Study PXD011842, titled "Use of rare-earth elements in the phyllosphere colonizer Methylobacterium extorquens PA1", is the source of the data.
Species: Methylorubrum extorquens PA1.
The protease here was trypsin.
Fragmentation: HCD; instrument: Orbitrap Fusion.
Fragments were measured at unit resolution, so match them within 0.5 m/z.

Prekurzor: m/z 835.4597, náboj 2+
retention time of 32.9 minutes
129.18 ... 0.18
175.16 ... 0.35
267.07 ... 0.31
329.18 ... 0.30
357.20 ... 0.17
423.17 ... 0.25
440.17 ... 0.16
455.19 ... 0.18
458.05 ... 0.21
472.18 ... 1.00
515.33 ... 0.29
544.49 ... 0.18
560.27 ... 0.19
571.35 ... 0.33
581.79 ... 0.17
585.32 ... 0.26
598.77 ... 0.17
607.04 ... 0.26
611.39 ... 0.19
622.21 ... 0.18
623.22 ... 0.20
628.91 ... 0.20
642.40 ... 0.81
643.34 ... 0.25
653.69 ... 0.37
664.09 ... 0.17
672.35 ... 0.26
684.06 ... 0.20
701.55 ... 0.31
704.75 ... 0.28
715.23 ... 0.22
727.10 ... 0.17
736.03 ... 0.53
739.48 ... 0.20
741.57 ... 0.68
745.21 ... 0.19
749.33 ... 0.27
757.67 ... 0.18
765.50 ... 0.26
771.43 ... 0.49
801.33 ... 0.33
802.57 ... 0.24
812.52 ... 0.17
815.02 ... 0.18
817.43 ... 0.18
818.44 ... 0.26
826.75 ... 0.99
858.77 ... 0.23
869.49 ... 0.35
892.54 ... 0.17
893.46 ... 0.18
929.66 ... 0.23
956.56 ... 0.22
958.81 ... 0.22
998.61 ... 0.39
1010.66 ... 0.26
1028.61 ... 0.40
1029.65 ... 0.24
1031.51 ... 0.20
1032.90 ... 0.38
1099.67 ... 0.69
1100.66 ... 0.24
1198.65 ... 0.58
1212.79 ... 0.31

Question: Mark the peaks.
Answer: y1 175.16 | y4 472.18 | y5 585.32 | y6 642.40 | y7 741.57 | y8 869.49 | y9 998.61 | y10 1099.67 | y11 1212.79 | y11++ 607.04 | y13++ 736.03 | y14++ 771.43 | b3 329.18 | b5 571.35 | b6 672.35 | b7 801.33 | b8 929.66 | b9 1028.61 | b11 1198.65 | b13++ 684.06 | y3-H2O 357.20 | y4-NH3 455.19 | b4-H2O 440.17 | b9-H2O 1010.66 | precursor-H2O++ 826.75 | y6 iso1 643.34 | b9 iso1 1029.65 | y10 iso1 1100.66

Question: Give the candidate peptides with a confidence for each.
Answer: KAEEITEKVGIPAER
Estimated confidence: near certain
Not ruled out: none

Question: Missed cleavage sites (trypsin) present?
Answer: Missed cleavage count: 2; located after K1 and K8.